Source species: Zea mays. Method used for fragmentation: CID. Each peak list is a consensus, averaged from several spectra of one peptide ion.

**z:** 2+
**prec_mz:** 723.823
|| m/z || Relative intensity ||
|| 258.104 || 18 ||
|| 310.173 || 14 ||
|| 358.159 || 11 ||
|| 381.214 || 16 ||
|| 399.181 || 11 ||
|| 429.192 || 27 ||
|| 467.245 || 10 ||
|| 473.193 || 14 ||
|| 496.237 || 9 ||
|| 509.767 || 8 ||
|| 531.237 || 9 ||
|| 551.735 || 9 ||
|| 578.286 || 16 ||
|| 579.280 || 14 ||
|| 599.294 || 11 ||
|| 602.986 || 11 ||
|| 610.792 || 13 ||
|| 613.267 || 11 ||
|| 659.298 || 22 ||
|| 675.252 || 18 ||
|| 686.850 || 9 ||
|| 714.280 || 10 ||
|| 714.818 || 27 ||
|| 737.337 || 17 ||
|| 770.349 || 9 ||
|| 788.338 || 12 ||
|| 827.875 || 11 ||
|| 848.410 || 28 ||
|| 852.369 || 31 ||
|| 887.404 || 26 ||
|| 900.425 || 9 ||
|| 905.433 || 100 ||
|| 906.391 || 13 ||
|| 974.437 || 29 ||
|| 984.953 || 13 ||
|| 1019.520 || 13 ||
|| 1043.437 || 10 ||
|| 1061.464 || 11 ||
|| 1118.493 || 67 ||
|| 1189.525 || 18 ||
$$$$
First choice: ADAAGSSDLYN[+0.9840]AYK
Confidence: 99%
Could also be: none
Elemental formula: C62H91N15O25
Monoisotopic mass: 1445.6311 Da
Explained intensity: 42%
Bonds covered: 10 of 13
Assignments: 258.104 [b3], 310.173 [y2], 381.214 [y3], 473.193 [b6], 496.237 [y4], 531.237 [y9 2+], 659.298 [y5], 675.252 [b8], 714.818 [precursor-H2O 2+], 788.338 [b9], 887.404 [y7], 974.437 [y8], 1061.464 [y9], 1118.493 [y10], 1189.525 [y11]